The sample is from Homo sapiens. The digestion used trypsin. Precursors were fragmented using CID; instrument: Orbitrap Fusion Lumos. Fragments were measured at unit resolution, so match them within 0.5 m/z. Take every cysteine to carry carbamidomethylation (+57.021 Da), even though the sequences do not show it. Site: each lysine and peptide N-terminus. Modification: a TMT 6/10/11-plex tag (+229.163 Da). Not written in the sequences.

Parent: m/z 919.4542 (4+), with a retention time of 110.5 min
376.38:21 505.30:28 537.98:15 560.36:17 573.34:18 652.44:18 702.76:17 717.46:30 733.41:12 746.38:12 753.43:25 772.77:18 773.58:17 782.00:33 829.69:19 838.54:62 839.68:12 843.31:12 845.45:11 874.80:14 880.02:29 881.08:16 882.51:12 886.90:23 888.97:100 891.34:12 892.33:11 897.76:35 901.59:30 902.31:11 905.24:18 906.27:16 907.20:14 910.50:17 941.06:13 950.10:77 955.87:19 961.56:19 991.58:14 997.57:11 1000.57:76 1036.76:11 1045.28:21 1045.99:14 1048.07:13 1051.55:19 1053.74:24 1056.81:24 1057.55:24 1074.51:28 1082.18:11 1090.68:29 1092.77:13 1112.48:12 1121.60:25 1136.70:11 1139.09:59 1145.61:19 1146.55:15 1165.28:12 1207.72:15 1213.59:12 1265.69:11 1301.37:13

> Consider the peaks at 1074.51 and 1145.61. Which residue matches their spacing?
They sit 71.10 apart, and that matches alanine (A) (residue mass 71.04).

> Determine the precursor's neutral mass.
3673.788 Da, i.e. (m/z − 1.00728) × 4.

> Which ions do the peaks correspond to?
376.38,y1
505.30,y2
652.44,y3
753.43,y4
782.00,b13++
838.54,b14++
882.51,y5
888.97,b15++
901.59,y14++
950.10,y15++
961.56,b7
997.57,y6
1000.57,y16++
1045.99,b18++
1074.51,b8
1112.48,y7
1121.60,y18++
1136.70,b20-H2O++
1145.61,b9
1146.55,b9 isotope
1165.28,y19++
1213.59,y8
1265.69,y21++
1301.37,y22++

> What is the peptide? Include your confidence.
  SVNSGTWIASNSELTPSESLATTDDETFEK [high]

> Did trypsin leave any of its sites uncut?
No, none.

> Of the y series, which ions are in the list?
y1, y2, y3, y4, y5, y6, y7, y8, y14, y15, y16, y18, y19, y21 and y22.

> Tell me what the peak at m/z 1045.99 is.
m/z 1045.99, ion b18++, the first 18 residues (SVNSGTWIASNSELTPSE), charge 2+.

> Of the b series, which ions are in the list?
b7, b8, b9, b13, b14, b15 and b18.